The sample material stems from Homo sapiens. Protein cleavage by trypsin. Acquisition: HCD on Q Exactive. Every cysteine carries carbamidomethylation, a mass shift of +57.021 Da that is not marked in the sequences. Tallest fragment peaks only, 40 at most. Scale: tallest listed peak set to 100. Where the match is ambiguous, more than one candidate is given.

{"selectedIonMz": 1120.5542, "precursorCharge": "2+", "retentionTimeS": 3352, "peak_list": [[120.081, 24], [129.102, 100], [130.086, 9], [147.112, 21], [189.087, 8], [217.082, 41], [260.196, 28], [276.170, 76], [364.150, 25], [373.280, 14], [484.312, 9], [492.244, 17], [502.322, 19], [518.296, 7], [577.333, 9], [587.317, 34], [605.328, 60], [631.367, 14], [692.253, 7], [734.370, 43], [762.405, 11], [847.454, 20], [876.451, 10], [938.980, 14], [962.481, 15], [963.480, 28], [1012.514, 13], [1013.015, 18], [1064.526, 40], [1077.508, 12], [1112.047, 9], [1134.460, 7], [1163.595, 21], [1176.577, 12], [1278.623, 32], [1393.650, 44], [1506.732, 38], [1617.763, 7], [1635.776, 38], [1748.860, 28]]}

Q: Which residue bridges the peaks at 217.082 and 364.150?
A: The gap comes to 147.068. The residue that fits is phenylalanine (F), residue mass 147.068.

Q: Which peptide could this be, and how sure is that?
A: SEFKLELDDVTSNMEQ[Deamidated]IIK
Certainty: 0.99
Next best: nothing close

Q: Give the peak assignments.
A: 147.11 -> y1, 260.20 -> y2, 373.28 -> y3, 502.32 -> y4, 631.37 -> y5, 762.41 -> y6, 876.45 -> y7, 963.48 -> y8, 1064.53 -> y9, 1163.60 -> y10, 1278.62 -> y11, 1393.65 -> y12, 1506.73 -> y13, 1635.78 -> y14, 1748.86 -> y15, 938.98 -> y16²⁺, 1012.51 -> y17²⁺, 217.08 -> b2, 364.15 -> b3, 492.24 -> b4, 605.33 -> b5, 734.37 -> b6, 847.45 -> b7, 962.48 -> b8, 1077.51 -> b9, 1176.58 -> b10, 129.10 -> y1-H2O, 130.09 -> y1-NH3, 484.31 -> y4-H2O, 1617.76 -> y14-H2O, 587.32 -> b5-H2O, 189.09 -> a2, 577.33 -> a5, 1112.05 -> precursor-NH3²⁺, 276.17 -> int(FK), 518.30 -> int(EFKL), 120.08 -> Imm-F, 1013.02 -> y17²⁺ M+1

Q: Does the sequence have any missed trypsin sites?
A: 1 found, after K4.